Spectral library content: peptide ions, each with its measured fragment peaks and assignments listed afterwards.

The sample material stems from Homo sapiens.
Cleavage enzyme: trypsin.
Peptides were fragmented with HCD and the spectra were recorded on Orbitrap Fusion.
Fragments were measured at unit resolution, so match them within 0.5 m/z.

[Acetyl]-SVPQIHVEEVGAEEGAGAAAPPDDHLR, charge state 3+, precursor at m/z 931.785
129.09 17
130.15 6
147.14 11
175.10 13 y1
199.18 6
200.25 6
201.21 8 a2
211.14 7 b2-H2O
226.15 7
243.17 6
258.16 7
316.17 12
341.25 8
364.30 12
387.18 9
415.33 7
416.18 6
425.41 59 y3 or y7^2+
444.20 11
456.22 6
528.31 6
531.51 9 b9^2+
540.43 7 y4
586.06 21
609.50 12 b11^2+
632.86 7
644.83 10 b12^2+
682.50 10
688.72 9 y14^2+
709.46 8 b13^2+
714.47 9
752.45 15 y6
753.65 13
765.36 7
787.60 7
823.45 10 y24^3+
833.47 19
849.45 100 y7
850.46 42 y7 isotope
855.96 16 y25^3+
878.76 17
920.46 28 y8
921.52 15 y8 isotope
991.48 28 y9
1033.93 6
1039.61 8
1040.59 8
1061.51 13 b9
1062.47 25 y10
1063.47 7 y10 isotope
1119.59 23 y11
1120.79 13 y11 isotope
1160.62 34 b10
1161.64 17 b10 isotope
1190.57 8 y12
1199.76 7 b11-H2O
1203.69 9
1204.72 16
1205.71 18
1206.62 13
1214.78 10
1288.83 17
1417.81 7 b13
1418.79 7 b13 isotope
Estimated confidence: confident

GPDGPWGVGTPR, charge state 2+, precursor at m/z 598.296
127.10 55 a2
129.11 49
130.07 39
136.11 35
147.13 35
159.17 34 imm W
204.16 47
227.10 38
241.17 49
258.15 95
270.15 48 b3
272.19 50 y2
303.26 22
310.32 13
327.21 33 b4
343.19 15
366.25 18
374.28 20
414.36 20
430.31 85 y4
435.40 39 y8^2+
465.27 38
483.31 20
485.45 18
529.36 28 y5
569.87 29 y11^2+
586.36 100 y6
587.38 31 y6 isotope
610.31 17 b6
645.38 24
646.32 11
681.98 11
683.35 12
684.32 16
702.21 29
738.30 14
744.47 19
764.34 15
772.45 46 y7
773.46 19 y7 isotope
816.67 24
817.56 13
866.68 12
869.48 73 y8
870.46 34 y8 isotope
882.54 10
901.31 10
902.25 17
926.48 55 y9
927.53 34 y9 isotope
928.55 21
950.65 9
1004.28 10
1024.52 8 y10-NH3
1041.52 55 y10
1042.53 35 y10 isotope
1057.52 12
1058.54 9
1100.68 2
1101.52 2
1103.68 2
1133.54 2
1186.65 3
1196.59 2
Estimated confidence: confident

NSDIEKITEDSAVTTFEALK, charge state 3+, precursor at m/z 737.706
129.16 45 y1-H2O
130.16 25
136.14 18
147.11 27 y1
173.21 16
174.20 21 a2
202.08 33 b2
217.16 41
240.17 23
245.15 17
258.17 18
260.24 22 y2
300.27 8 b3-NH3
317.16 20 b3
331.25 12 y3
359.25 14
423.30 16
429.27 8
430.25 13 b4
460.31 11 y4
474.29 16
479.37 11
558.35 10
559.34 9
573.43 30 b10^2+
586.39 11
587.41 15
599.48 12
607.54 39 y5
608.41 23
617.23 12
643.53 16 b12-H2O^2+
686.46 40
687.39 11
708.45 34 y6
709.46 20 y6 isotope
716.63 15
799.53 17
800.50 17 b7
809.48 100 y7
810.49 45 y7 isotope
839.57 12
854.53 13
886.50 27
908.50 47 y8
909.46 27 y8 isotope
912.68 39
968.63 23
975.72 18
976.68 20 b18^2+
1001.54 16
1005.84 10 y18^2+
1031.70 10
1032.59 10
1056.58 13
1066.58 11 y10
1115.55 15
1145.59 9 b10
1181.58 12 y11
1230.62 38
1231.57 14
1285.62 11 b12-H2O
1303.56 15 b12
1304.61 13 b12 isotope
Estimated confidence: confident

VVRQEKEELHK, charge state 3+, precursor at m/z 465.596
129.10 100 y1-H2O
130.08 59
147.06 49 y1
156.02 28
171.08 29 a2
192.11 15
209.09 31
223.11 23
224.09 18
225.13 26
266.15 25 y2-H2O
284.17 27 y2
344.06 15
355.15 14 b3
357.13 14
360.92 22
362.00 42
363.10 13
429.90 42
432.14 46
447.82 43
459.93 49 prec-H2O^3+
526.32 15 y4
542.45 32
568.59 16
575.50 17
584.43 22
599.05 17 y9^2+
611.10 56
612.31 46
624.94 48 b10^2+
634.03 48
648.55 33 y10^2+
655.28 23 y5
720.32 22
721.36 45
722.36 17
740.47 13 b6
741.47 6 b6 isotope
783.49 8 y6
800.55 4
801.45 7
813.56 2
851.54 2 b7-H2O
869.47 6 b7
896.48 2
900.29 2
913.61 3
970.65 3
984.69 2
998.52 12 b8
999.53 4 b8 isotope
1012.49 4
1013.56 2
1050.60 3
1083.66 7
1084.71 5
1094.63 2
1111.64 11 b9
1112.66 10
1113.64 1
1133.66 1
1149.76 1
Estimated confidence: confident